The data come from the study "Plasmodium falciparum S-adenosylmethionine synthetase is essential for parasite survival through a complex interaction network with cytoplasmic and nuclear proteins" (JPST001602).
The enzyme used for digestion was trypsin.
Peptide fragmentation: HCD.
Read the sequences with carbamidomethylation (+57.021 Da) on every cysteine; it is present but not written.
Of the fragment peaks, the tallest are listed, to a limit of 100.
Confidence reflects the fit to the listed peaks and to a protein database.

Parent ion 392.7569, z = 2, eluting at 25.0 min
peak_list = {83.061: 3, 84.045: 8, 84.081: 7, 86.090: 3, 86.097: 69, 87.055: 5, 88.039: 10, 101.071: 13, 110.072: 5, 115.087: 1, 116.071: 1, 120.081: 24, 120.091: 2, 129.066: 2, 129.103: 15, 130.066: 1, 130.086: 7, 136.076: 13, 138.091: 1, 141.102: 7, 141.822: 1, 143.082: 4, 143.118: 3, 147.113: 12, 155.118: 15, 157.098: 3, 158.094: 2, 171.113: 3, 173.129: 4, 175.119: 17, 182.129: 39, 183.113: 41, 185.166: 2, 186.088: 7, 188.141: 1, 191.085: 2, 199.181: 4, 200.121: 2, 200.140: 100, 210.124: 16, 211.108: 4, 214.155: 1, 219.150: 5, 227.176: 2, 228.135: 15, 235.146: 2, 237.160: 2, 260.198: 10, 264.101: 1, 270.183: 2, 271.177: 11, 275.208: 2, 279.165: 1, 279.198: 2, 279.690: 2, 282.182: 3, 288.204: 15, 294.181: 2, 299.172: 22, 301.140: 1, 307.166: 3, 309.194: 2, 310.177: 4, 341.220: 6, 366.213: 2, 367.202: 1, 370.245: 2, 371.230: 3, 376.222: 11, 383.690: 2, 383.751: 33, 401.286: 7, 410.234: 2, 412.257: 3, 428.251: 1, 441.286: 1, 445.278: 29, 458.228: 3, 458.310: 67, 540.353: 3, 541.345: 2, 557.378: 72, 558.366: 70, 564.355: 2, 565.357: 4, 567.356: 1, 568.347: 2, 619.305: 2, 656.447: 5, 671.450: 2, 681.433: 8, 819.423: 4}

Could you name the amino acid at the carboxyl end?
Arginine, i.e. R.

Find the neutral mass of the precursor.
The calculation (m/z − 1.00728) × 2 returns 783.499 Da.

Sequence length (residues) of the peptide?
7 residues.

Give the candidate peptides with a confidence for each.
  QVVGILR	almost certain

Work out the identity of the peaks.
200.140 (a2+); 557.378 (y5+); 86.097 (imm(L/I)); 458.310 (y4+); 383.751 (precursor-H2O++); 175.119 (y1+); 210.124 (b2-H2O+); 129.103 (internal VG-CO); 288.204 (y2+); 228.135 (b2+); 101.071 (a1+); 271.177 (y2-NH3+); 84.045 (imm(Q-NH3)); 401.286 (y3+); 656.447 (y6+); 211.108 (b2-NH3+); 310.177 (b3-NH3+); 199.181 (internal IL-CO); 143.118 (internal GI-CO); 171.113 (internal GI); 157.098 (internal VG); 540.353 (y5-NH3+); 366.213 (b4-H2O+); 309.194 (b3-H2O+); 158.094 (y1-NH3+); 270.183 (internal VGI); 227.176 (internal IL); 441.286 (y4-NH3+); 367.202 (b4-NH3+)